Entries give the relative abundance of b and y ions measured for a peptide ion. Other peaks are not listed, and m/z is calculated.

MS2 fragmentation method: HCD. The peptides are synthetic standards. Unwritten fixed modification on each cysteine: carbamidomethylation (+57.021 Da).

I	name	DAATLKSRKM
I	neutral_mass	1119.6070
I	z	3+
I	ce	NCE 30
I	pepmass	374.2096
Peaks
(150.058 4%) y1
(187.071 31%) b2
(258.108 2%) b3
(278.153 3%) y2
(325.194 16%) y5++
(359.156 1%) b4
(381.736 32%) y6++
(432.260 55%) y7++
(434.254 4%) y3
(467.779 100%) y8++
(503.297 24%) y9++
(521.286 50%) y4
(649.381 60%) y5
(762.465 21%) y6
(863.513 4%) y7

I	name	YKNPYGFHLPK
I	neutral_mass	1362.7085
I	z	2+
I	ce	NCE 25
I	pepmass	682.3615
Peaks
(147.113 3%) y1
(244.166 45%) y2
(292.166 71%) b2
(357.250 7%) y3
(406.208 57%) b3
(479.761 4%) y8++
(494.309 4%) y4
(503.261 1%) b4
(504.240 2%) b8++
(536.782 26%) y9++
(560.782 3%) b9++
(600.830 15%) y10++
(609.309 3%) b10++
(641.377 2%) y5
(666.325 2%) b5
(698.398 9%) y6
(861.462 7%) y7
(870.414 2%) b7
(958.515 100%) y8
(1007.473 6%) b8
(1072.557 70%) y9
(1120.557 32%) b9

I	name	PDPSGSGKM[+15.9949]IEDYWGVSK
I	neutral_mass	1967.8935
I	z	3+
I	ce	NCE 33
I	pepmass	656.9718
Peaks
(147.113 24%) y1
(213.087 100%) b2
(234.145 70%) y2
(333.213 12%) y3
(390.235 46%) y4
(576.314 26%) y5
(686.334 3%) y11++
(714.845 4%) y12++
(726.342 12%) b8
(739.377 28%) y6
(758.361 4%) y13++
(786.872 23%) y14++
(830.388 41%) y15++
(854.404 30%) y7
(878.914 78%) y16++
(936.428 10%) y17++
(983.447 35%) y8
(1096.531 25%) y9
(1243.566 10%) y10